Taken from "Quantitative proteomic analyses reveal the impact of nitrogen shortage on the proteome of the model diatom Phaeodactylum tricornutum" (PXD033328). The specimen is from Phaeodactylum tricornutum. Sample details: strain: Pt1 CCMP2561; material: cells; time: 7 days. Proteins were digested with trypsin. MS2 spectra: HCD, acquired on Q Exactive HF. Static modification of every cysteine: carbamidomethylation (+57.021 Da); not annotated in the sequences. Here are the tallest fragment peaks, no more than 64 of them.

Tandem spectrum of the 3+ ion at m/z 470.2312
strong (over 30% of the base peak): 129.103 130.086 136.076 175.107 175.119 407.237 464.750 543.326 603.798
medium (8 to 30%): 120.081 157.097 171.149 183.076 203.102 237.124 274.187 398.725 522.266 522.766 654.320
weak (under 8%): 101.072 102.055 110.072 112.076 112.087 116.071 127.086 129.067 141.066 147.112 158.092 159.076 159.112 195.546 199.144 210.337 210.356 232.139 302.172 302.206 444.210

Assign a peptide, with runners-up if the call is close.
TTYDDNRPTLGR
Assignment confidence: confident

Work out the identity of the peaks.
imm(R-NH3) = 112.09, imm(Y) = 136.08, y1-NH3+ = 158.09, a2+ = 175.11, y1+ = 175.12, b2+ = 203.10, y2+ = 232.14, y7-NH3++ = 398.73, y7++ = 407.24, y8++ = 464.75, y9++ = 522.27, y9++ M+1 = 522.77, y5+ = 543.33, y10++ = 603.80, y11++ = 654.32